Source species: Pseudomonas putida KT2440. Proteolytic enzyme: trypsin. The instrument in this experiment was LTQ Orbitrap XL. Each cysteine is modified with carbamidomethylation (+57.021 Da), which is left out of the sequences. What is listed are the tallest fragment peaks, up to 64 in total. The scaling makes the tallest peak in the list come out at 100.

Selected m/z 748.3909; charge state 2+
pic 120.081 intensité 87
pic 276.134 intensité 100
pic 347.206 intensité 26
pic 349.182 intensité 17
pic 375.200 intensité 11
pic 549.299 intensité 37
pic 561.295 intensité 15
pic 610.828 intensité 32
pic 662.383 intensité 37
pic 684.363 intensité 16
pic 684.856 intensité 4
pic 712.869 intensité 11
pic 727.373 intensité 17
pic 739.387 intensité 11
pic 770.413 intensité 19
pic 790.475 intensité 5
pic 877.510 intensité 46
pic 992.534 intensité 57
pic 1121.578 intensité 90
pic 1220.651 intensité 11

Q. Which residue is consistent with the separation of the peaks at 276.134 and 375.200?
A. The distance between the peaks is 99.066, which fits the residue mass of valine (V), 99.068.

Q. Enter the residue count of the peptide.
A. 14 residues long.

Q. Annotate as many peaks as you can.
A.
mz,ion
349.182,y3
549.299,y5
662.383,y6
790.475,y7
877.510,y8
992.534,y9
1121.578,y10
561.295,y10++
1220.651,y11
610.828,y11++
684.363,y12++
712.869,y13++
276.134,b3
375.200,b4
347.206,a4
739.387,prec-H2O++
120.081,F immonium

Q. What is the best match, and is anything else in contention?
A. AGFVEDSKLSLSSR [secure, 99%]

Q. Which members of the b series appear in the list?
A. b3 and b4.

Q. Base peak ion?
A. mz=276.134; ion=b3; description=the first 3 residues (AGF), charge 1+

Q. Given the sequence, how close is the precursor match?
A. Theory gives m/z 748.3912; the error is then -0.4 ppm.